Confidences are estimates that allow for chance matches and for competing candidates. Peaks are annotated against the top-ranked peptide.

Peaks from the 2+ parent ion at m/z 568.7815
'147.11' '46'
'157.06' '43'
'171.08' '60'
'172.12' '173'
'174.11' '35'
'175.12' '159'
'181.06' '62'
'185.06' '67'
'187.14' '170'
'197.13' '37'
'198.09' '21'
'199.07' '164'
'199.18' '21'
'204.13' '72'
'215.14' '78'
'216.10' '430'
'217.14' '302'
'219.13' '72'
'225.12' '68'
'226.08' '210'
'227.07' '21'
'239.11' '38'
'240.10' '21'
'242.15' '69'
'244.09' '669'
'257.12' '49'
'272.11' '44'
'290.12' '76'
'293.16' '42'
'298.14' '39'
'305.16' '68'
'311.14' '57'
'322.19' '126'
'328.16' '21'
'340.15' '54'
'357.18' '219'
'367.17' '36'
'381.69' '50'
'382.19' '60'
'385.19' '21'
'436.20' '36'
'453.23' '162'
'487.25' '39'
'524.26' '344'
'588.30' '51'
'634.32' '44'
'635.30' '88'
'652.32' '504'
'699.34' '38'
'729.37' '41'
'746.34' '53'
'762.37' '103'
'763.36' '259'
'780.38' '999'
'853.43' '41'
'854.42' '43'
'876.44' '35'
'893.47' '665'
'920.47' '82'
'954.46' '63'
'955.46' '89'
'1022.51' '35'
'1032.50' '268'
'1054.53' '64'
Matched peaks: 175.12 y1, 216.10 a2, 226.08 b2-H2O, 227.07 b2-NH3, 242.15 int IQ, 244.09 b2, 257.12 int QQ, 305.16 y2-NH3, 322.19 y2, 328.16 int QQA, 340.15 b3-NH3, 357.18 b3, 436.20 y3-NH3, 453.23 y3, 524.26 y4, 635.30 y5-NH3, 652.32 y5, 763.36 y6-NH3, 780.38 y6, 876.44 y7-NH3, 893.47 y7, 1022.51 y8
Peptide call: NEIQQAMFR [0.99]
Cleavages seen: 8 of 8
Protein's organism: Bdellovibrio bacteriovorus
Residues the ladder does not order: none

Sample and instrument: Conditions of this sample: organism: Bdellovibrio bacteriovorus; material: cells; extract: whole cell extract; method: Q Exactive, HCD, 120 min gradient. The proteins had been digested by trypsin. The fragments were produced by HCD.